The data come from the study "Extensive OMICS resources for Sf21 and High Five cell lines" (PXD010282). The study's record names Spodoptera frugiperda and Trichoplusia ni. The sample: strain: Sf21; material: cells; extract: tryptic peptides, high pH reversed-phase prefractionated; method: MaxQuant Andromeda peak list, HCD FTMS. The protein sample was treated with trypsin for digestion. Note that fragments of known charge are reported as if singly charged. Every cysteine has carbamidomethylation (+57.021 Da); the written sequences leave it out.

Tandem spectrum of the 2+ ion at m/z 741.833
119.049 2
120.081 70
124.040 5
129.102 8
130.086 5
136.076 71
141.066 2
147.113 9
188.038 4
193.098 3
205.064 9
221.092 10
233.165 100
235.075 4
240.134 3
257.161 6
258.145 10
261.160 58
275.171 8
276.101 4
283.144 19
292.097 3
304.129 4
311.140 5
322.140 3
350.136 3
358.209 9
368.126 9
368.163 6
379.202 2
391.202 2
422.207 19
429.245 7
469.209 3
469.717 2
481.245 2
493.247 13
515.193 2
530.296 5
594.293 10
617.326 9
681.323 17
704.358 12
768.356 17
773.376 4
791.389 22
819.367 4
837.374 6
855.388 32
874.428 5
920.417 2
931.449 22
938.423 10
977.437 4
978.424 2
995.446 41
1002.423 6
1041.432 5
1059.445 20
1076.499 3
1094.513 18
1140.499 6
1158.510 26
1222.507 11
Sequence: LFYGM[+15.9949]SSSTAM[+15.9949]QK
How sure: almost certain, 99%
Formula: C63H99N15O22S2
Calculated mass: 1481.6531 Da
Backbone bonds with an ion: 11 of 12
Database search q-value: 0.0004
Observed mass: 1481.651 Da
Residues the ladder does not order: L1-F2
Peak labels: immonium F (120.081), y1-H2O (129.102), y1-NH3 (130.086), immonium Y (136.076), y1 (147.113), internal-YG-CO (193.098), internal-GM[+15.9949] (205.064), internal-YG (221.092), a2 (233.165), internal-M[+15.9949]S (235.075), y2-H2O (257.161), y2-NH3 (258.145), b2 (261.160), y2 (275.171), internal-M[+15.9949]Q (276.101), internal-FY-CO (283.144), internal-GM[+15.9949]S (292.097), internal-FY (311.140), y3-CH4SO (358.209), internal-YGM[+15.9949] (368.126), internal-FYG (368.163), y3 (422.207), y4-CH4SO (429.245), b4 (481.245), y4 (493.247), internal-FYGM[+15.9949] (515.193), y5-CH4SO (530.296), y5 (594.293), y6-CH4SO (617.326), y6 (681.323), y7-CH4SO (704.358), y7 (768.356), y8-CH4SO (791.389), y8-H2O (837.374), y8 (855.388), y9-CH4SO (938.423), y10-CH4SO (995.446), y9 (1002.423), y10-H2O (1041.432), y10 (1059.445), y11-CH4SO (1158.510), y11 (1222.507)